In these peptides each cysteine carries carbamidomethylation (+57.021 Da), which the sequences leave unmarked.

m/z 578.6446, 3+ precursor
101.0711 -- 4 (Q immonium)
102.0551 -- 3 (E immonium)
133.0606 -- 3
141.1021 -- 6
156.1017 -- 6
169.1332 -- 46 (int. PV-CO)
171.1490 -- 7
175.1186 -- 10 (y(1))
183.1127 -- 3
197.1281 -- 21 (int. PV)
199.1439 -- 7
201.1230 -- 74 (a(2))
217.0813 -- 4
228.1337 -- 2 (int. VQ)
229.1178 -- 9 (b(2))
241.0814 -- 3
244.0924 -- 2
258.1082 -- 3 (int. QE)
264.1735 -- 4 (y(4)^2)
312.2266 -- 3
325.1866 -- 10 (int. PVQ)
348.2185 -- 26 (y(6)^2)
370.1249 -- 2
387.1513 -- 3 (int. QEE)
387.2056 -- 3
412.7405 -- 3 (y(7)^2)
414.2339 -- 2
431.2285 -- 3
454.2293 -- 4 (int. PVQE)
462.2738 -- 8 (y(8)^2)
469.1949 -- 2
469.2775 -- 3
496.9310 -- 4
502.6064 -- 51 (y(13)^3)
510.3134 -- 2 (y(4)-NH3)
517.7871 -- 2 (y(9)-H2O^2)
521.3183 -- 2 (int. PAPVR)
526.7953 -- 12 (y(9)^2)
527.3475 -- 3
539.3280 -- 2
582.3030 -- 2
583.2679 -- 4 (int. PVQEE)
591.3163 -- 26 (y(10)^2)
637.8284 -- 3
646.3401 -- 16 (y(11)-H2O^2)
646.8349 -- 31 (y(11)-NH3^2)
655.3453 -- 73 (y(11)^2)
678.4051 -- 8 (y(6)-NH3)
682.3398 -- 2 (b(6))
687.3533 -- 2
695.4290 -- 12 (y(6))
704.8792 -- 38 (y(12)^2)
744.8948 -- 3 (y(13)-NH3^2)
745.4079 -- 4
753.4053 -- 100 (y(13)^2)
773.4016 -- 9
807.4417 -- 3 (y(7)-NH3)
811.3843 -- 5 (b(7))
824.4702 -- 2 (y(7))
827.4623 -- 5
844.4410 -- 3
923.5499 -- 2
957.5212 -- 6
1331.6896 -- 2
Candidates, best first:
* DIPVQEEVEPAPVRR: firm
Calculated monoisotopic mass: 1732.9108 Da | Share of listed intensity explained: 85% | Backbone bonds with an ion: 10 of 14 | Protein's organism: Homo sapiens | Measured neutral mass: 1732.912 Da

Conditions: The sample was sourced from Homo sapiens. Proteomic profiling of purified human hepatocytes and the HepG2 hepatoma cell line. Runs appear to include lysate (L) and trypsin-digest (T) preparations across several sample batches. Sample conditions: method: Q Exactive, LC-MS/MS. Enzyme: trypsin. The spectra were recorded with HCD fragmentation.